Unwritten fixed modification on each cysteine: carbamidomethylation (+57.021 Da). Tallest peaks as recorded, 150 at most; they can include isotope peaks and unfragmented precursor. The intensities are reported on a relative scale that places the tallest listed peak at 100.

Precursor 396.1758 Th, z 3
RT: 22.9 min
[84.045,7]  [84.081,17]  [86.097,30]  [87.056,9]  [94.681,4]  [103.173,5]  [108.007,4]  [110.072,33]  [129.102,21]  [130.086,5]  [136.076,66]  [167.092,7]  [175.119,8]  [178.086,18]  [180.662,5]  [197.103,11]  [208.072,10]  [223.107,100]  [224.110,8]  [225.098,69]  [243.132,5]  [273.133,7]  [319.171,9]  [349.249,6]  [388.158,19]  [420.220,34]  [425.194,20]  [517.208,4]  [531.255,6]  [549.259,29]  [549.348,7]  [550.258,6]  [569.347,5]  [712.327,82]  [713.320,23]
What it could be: {"SYSHYETGSR": 0.99}
Theoretical neutral mass: 1185.5051 Da
Precursor error: +0.4 ppm
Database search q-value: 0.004
Peak assignments: E-H2O immonium = 84.045; H immonium = 110.072; Y immonium = 136.076; y1 = 175.119; internal SH-CO = 197.103; a2 = 223.107; a2 isotope = 224.110; internal SH = 225.098; y3 = 319.171; internal YSH = 388.158; y4 = 420.220; y7²⁺ = 425.194; y5-H2O = 531.255; y5 = 549.259; y5 isotope = 550.258; y6 = 712.327

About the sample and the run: Digestion was done with trypsin. The instrument used was Q Exactive HF.